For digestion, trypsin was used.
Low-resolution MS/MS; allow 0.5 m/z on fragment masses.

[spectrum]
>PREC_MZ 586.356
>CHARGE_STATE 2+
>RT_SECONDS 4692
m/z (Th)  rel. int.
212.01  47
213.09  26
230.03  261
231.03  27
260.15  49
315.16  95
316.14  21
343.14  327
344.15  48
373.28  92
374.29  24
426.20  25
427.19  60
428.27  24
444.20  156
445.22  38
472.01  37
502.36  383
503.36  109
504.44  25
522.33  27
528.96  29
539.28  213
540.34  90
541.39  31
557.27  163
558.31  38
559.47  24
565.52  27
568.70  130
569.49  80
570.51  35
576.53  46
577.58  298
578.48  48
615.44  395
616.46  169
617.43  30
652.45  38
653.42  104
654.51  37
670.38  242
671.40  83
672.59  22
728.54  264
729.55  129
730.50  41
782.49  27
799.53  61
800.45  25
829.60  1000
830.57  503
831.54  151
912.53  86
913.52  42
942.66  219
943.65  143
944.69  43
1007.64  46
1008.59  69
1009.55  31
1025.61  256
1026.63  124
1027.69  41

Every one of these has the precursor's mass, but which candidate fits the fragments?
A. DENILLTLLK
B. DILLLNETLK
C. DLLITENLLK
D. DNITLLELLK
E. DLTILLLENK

DNITLLELLK, candidate D. b and y ions that find a matching peak: 7 for A, 8 for B, 10 for C, 17 for D and 8 for E.

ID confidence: 90%
Ions assigned:
y2+ +LK	260.15
y3+ +L	373.28
y4+ +E	502.36
y5+ +L	615.44
y6+ +L	728.54
y7+ +T	829.60
y8+ +I	942.66
y8++	472.01
y9++ +N	528.96
b2+ +DN	230.03
b3+ +I	343.14
b4+ +T	444.20
b5+ +L	557.27
b6+ +L	670.38
b7+ +E	799.53
b8+ +L	912.53
b9+ +L	1025.61
b2-H2O+	212.01
b4-H2O+	426.20
b4-NH3+	427.19
b5-H2O+	539.28
b6-H2O+	652.45
b6-NH3+	653.42
b7-NH3+	782.49
b9-H2O+	1007.64
b9-NH3+	1008.59
a3+	315.16
precursor-H2O++	577.58
y3+ 13C	374.29
b4+ 13C	445.22
y4+ 13C	503.36
b5-H2O+ 13C	540.34
b5+ 13C	558.31
y5+ 13C	616.46
b6-NH3+ 13C	654.51
b6+ 13C	671.40
y6+ 13C	729.55
b7+ 13C	800.45
y7+ 13C	830.57
b8+ 13C	913.52
y8+ 13C	943.65
b9-NH3+ 13C	1009.55
b9+ 13C	1026.63